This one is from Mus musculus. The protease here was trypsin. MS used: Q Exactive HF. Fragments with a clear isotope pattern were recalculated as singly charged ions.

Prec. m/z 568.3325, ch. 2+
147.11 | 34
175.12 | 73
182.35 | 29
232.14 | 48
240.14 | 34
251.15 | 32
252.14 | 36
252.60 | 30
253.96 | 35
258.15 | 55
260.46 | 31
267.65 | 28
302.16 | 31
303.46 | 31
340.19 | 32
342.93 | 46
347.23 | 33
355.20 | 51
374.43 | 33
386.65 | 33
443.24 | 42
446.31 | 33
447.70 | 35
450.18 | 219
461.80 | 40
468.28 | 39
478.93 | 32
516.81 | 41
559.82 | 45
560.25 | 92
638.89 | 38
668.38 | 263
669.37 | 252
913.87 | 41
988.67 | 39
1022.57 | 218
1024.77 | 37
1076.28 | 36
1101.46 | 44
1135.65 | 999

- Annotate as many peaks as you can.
  y1 at 175.12, y2 at 232.14, b3 at 340.19, int. PEK at 355.20, y4 at 443.24, b4 at 468.28, precursor-NH3++ at 559.82, y6 at 668.38, y9 at 1022.57

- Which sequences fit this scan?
  LPEKPKPNGR [0.99]